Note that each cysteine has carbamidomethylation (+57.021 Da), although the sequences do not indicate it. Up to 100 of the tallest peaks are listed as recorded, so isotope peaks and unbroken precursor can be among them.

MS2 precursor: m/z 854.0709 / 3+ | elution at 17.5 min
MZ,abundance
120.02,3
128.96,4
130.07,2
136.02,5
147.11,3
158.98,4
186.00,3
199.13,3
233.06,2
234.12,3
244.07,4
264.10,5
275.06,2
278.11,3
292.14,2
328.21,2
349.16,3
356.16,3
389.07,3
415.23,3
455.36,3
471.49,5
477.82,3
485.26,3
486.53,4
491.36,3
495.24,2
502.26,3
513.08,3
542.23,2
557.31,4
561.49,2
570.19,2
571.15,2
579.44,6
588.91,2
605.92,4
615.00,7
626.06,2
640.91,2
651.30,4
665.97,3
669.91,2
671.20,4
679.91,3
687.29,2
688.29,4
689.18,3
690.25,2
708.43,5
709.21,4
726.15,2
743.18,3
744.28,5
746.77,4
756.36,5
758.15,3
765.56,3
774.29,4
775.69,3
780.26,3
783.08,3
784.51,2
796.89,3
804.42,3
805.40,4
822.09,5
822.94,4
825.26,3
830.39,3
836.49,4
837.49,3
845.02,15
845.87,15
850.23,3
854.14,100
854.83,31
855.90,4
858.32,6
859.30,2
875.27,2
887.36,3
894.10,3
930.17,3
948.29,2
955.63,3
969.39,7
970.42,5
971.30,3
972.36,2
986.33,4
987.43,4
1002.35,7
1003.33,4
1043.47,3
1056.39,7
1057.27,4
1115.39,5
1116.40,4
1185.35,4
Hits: {"RKADTTTPTANAFESPYTQMDSK": "99%"}
Mods: none
Elemental formula: C108H170N30O40S
Theoretical neutral mass: 2559.1911 Da
Precursor mass error: -0.1 ppm
Intensity explained: 22%
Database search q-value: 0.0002
Protein match: Homeotic protein female sterile (fs(1)h, P13709)
Location: 400-422
Protein's organism: Drosophila melanogaster
Observed mass: 2559.191 Da
Fragment ions:
120.02	F immonium
136.02	Y immonium
147.11	y1+
234.12	y2+
349.16	y3+
356.16	b3+
579.44	b11++
615.00	b12++
688.29	b13++
756.36	b7-H2O+
774.29	b7+
845.02	b16++
845.87	y15++
894.10	y16++
969.39	y8+
970.42	y8+ iso1
1043.47	b10+
1056.39	y9+
1057.27	y9+ iso1
1185.35	y10+

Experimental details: The study's record names Drosophila melanogaster and Homo sapiens. Cleaved with trypsin. Acquired on Orbitrap Fusion. Expect fragment mass errors of up to 0.5 m/z.